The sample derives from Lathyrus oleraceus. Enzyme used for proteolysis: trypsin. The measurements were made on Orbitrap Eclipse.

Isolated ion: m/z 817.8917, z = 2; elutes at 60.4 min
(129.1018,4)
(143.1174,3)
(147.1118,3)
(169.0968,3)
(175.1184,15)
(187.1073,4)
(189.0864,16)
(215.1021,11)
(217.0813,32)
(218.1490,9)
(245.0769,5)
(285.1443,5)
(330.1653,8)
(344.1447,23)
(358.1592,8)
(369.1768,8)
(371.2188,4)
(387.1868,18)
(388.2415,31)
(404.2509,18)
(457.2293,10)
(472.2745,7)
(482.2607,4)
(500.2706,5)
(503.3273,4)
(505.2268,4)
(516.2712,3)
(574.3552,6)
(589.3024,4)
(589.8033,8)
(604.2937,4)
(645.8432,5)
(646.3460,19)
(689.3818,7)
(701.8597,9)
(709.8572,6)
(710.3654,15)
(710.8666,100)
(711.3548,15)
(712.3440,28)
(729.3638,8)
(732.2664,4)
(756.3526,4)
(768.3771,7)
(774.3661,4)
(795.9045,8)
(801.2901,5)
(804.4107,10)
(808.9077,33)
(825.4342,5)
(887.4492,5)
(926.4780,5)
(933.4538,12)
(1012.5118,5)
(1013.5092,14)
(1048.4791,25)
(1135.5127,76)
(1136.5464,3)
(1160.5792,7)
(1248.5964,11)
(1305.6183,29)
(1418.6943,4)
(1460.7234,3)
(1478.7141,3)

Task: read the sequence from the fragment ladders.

With a charge of 2+, the precursor at m/z 817.8917 amounts to 1633.769 Da as a neutral molecule.

The y ladder begins at 19.018 (water plus a proton) and is read from the C-terminus:
y1 147.1118: +128.0940 = K
y2 218.1490: +71.0372 = A
y4 404.2509: +186.1019 = a gap that may be S + V (this step gives no order)
y6 574.3552: +170.1043 = a gap that may be A + V, or G + L/I (this step gives no order)
y7 689.3818: +115.0266 = D
y8 804.4107: +115.0289 = D
y9 933.4538: +129.0431 = E
y10 1048.4791: +115.0253 = D
y11 1135.5127: +87.0336 = S
y12 1248.5964: +113.0837 = L/I
y13 1305.6183: +57.0219 = G
y14 1418.6943: +113.0760 = L/I
End of the y ladder to MH+: 216.08 = a gap that may be D + T, or E + S (this step gives no order)

Starting from a proton (1.007), the b series reads from the N-terminus:
b2 217.0813: +216.0740 = a gap that may be D + T, or E + S (this step gives no order)
b3 330.1653: +113.0840 = L/I
b4 387.1868: +57.0215 = G
b5 500.2706: +113.0838 = L/I

That gives (216.0740 Da)LGLSDEDD(170.1043 Da)(186.1019 Da)AK; these steps do not settle the rest. L is written for L/I.

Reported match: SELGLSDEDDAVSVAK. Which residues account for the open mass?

The gap of 216.0740 is SE, calculated 216.075.
The gap of 170.1043 is AV, calculated 170.106.
The gap of 186.1019 is SV, calculated 186.100.
The peptide's calculated mass is 1633.768 Da.

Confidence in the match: high
Identified fragments: {"y11": 1135.5127, "b2": 217.0813, "y13": 1305.6183, "y10": 1048.4791, "b4": 387.1868, "y4": 404.2509, "a2": 189.0864, "y9": 933.4538, "y12": 1248.5964, "y8": 804.4107, "y2": 218.1490, "b4-H2O": 369.1768, "b3": 330.1653, "a5": 472.2745, "y7": 689.3818, "y6": 574.3552, "y14^2": 709.8572, "b5": 500.2706, "int(DE)": 245.0769, "y14": 1418.6943, "int(VS)": 187.1073, "y1-H2O": 129.1018, "y15^2": 774.3661, "b5-H2O": 482.2607, "y1": 147.1118, "int(VS-H2O)": 169.0968}
Another precursor seems to contribute: VDELFSTIPEDGRR/2 at m/z 817.41, with y1 175.1184, b2 215.1021, b3 344.1447, y3 388.2415, b4 457.2293, b5 604.2937, y6 729.3638